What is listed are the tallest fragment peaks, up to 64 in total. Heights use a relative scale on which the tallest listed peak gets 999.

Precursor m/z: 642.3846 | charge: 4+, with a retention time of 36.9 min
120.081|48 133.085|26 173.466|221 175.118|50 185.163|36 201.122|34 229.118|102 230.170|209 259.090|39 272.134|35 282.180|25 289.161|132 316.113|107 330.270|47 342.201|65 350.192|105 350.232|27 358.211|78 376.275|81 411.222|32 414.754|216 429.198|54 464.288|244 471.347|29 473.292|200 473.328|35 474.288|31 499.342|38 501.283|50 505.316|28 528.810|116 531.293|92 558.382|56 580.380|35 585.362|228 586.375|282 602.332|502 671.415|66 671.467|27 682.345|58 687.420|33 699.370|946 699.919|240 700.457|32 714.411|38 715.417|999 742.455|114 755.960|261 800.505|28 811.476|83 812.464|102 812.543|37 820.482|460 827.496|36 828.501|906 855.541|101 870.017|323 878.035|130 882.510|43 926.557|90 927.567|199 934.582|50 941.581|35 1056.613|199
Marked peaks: 175.118 is y1, 289.161 is y2, 350.192 is y6++, 812.464 is y7, 585.362 is y8++, 755.960 is y11++, 820.482 is y12++, 870.017 is y13++, 926.557 is y14++, 531.293 is b3, 602.332 is b4, 715.417 is b5, 828.501 is b6, 927.567 is b7, 1056.613 is b8, 878.035 is b12++, 934.582 is b13++, 272.134 is y2-NH3, 682.345 is y6-NH3, 811.476 is y12-H2O++, 687.420 is a5, 800.505 is a6, 201.122 is int(VE-CO), 229.118 is int(VE), 282.180 is int(IPA), 342.201 is int(LVE), 411.222 is int(PALE), 471.347 is int(K(+229.16)I), 473.292 is int(DK(+229.16)), 586.375 is int(LDK(+229.16)), 230.170 is intact tag
Proposed peptide: (+229.16)-AETALLVELLDK(+229.16)IPALENR
ID confidence: very strong, 99%
PTMs: a TMT 6/10/11-plex tag on the N-terminus and a TMT 6/10/11-plex tag on K12 | Elemental formula: C110[13C]8H202N26[15N]2O34 | Calculated monoisotopic mass: 2565.5147 Da | Precursor mass error: -2.1 ppm | Bonds covered: 11 of 18 | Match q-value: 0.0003 | From protein: Kinetochore protein Sos7 coiled-coil domain-containing protein (CTHT_0011810, G0S0Z7) | Precursor neutral mass: 2565.509 Da | Residues whose order the peaks leave open: A1-T3, L9-D11, P14-E17

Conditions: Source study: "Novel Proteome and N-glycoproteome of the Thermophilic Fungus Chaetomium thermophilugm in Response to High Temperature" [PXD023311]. Taxon: Thermochaetoides thermophila. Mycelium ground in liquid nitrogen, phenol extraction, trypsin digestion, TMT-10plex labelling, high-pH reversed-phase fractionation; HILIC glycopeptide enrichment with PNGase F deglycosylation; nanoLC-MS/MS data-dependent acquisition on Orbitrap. Conditions of this sample: strain: CGMCC 3.17990; material: mycelium; medium: CCM medium; time: 3 days growth; temperature: 30, 50 and 55 °C mixed in one TMT set; fraction: 13. The digesting enzyme was trypsin. The peptide ions were fragmented by HCD; the mass spectrometer was Q Exactive Plus.